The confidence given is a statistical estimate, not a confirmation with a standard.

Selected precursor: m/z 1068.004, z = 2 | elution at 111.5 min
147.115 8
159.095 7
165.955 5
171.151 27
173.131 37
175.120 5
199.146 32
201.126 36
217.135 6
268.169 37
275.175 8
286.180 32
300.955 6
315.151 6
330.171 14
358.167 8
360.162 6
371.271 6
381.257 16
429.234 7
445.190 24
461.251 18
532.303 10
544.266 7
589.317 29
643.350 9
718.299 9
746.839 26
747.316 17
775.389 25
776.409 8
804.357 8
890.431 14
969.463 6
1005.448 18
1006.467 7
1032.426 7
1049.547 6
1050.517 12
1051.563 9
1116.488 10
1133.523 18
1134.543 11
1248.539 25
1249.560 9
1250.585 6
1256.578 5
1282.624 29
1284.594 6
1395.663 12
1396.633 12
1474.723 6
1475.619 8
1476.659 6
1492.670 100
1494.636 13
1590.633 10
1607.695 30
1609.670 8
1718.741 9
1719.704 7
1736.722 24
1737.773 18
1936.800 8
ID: VVSIEDPFDQDDWGAWQK
Chance of being right: 0.99
Close rivals: none
Modified residues: none | Bonds covered: 15 of 17 | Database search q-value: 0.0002 | Protein match: Alpha-enolase (ENO1, P06733) | Location: 289-306 | Peptide ends: one end was not made by the enzyme | Order not fixed by the main ion series: P7-F8
Assigned peaks: 1492.67 = y12+ | 268.17 = b3-H2O+ | 173.13 = internal SI-CO | 201.13 = internal SI | 199.15 = b2+ | 286.18 = b3+ | 1607.70 = y13+ | 589.32 = y5+ | 171.15 = a2+ | 746.84 = y12++ | 1248.54 = y10+ | 775.39 = y6+ | 1736.72 = y14+ | 1005.45 = y8+ | 1133.52 = y9+ | 461.25 = y3+ | 381.26 = b4-H2O+ | 890.43 = y7+ | 330.17 = internal SIE | 1116.49 = y9-NH3+ | 1590.63 = y13-NH3+ | 532.30 = y4+ | 643.35 = b6+ | 1718.74 = y14-H2O+ | 358.17 = internal IED | 275.18 = y2+ | 804.36 = y13++ | 147.12 = y1+ | 1475.62 = y12-NH3+ | 1719.70 = y14-NH3+ | 159.10 = W immonium | 360.16 = internal DPF | 315.15 = internal WQ

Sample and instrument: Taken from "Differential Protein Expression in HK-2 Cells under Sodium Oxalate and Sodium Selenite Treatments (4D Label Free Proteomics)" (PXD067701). The sample is from Homo sapiens. Conditions of this sample: strain: HK-2; material: cells. enzyme=trypsin. The mass spectrometer used was Q Exactive, with HCD as the fragmentation method.